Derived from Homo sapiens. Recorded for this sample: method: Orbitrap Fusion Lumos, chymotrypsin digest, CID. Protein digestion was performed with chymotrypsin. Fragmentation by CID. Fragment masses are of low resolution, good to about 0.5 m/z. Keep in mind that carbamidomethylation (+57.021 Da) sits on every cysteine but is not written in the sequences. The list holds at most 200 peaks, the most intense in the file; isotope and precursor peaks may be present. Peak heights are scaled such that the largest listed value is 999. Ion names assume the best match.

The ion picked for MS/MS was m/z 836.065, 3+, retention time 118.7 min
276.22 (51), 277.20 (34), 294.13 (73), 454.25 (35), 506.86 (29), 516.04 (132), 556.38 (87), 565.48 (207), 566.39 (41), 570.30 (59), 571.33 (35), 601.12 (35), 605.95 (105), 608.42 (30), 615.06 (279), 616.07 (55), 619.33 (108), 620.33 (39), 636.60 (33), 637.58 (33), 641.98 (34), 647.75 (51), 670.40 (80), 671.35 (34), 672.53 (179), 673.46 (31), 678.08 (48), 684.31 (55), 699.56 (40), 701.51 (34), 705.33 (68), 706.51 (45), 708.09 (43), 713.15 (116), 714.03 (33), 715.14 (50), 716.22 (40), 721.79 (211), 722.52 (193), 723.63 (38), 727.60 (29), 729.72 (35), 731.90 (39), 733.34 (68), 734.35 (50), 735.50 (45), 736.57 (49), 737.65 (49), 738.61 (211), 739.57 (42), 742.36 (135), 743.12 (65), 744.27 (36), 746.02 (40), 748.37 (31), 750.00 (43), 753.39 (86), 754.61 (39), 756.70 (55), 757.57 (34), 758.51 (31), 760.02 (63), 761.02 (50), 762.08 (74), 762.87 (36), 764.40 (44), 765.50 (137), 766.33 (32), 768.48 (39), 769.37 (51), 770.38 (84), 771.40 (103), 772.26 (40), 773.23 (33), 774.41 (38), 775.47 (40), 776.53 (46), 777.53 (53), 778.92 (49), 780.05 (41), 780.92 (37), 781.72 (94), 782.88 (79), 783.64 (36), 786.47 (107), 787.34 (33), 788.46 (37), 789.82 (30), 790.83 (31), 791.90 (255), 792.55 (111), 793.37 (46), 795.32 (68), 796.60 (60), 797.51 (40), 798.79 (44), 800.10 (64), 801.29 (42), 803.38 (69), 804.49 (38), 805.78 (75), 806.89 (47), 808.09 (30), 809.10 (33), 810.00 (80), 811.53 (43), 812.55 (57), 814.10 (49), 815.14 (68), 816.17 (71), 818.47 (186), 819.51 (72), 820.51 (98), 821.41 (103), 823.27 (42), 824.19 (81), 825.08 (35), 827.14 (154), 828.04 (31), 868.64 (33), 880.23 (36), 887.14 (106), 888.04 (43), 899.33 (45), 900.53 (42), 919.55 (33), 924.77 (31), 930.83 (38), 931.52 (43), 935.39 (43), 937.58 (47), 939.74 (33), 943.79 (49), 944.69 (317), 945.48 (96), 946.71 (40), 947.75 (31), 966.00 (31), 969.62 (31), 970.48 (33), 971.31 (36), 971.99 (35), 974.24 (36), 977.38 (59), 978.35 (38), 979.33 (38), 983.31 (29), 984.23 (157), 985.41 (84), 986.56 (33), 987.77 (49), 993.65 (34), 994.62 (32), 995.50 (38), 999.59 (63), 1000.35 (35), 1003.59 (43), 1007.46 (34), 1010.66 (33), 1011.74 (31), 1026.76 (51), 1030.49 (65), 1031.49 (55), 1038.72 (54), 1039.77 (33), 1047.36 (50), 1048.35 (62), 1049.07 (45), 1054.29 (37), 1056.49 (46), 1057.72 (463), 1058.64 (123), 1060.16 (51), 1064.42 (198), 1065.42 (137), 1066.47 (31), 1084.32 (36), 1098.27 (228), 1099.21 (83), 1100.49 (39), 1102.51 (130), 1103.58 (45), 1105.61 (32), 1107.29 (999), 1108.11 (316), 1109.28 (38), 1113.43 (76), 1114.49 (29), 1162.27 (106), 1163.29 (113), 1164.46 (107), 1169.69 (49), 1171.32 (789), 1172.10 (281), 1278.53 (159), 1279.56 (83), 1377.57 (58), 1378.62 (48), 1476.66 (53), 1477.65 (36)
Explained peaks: 1107.29 (b20(2+)); 1171.32 (b21(2+)); 1057.72 (b19(2+)); 944.69 (b17(2+)); 615.06 (b11(2+)); 1098.27 (b20-H2O(2+)); 721.79 (b13(2+)); 565.48 (b10(2+)); 1064.42 (y9); 672.53 (b12(2+)); 1278.53 (y11); 984.23 (b18-H2O(2+)); 765.50 (b14(2+)); 1065.42 (y9 13C); 516.04 (b9(2+)); 713.15 (b13-H2O(2+)); 1163.29 (y10); 619.33 (y5); 887.14 (b16(2+)); 1162.27 (b21-H2O(2+)); 605.95 (b11-H2O(2+)); 771.40 (b7); 820.51 (b15-H2O(2+)); 753.39 (b7-H2O); 1279.56 (y11 13C); 670.40 (b6); 294.13 (y2); 1030.49 (b9); 977.38 (y8); 1377.57 (y12); 1476.66 (y13); 1378.62 (y12 13C); 931.52 (b8); 772.26 (b7 13C); 620.33 (y5 13C); 978.35 (y8 13C); 1477.65 (y13 13C); 671.35 (b6 13C)
Best match: SRTPEVTCVVVDVSQDDPEVQF
Match probability: 99%
Formula: C106H168N28O40S | Calculated mass: 2505.1693 Da | Backbone bonds with an ion: 14 of 21 | Neutral mass: 2505.173 Da | Order not fixed by the main ion series: S1-V6, Q15-D16, P18-E19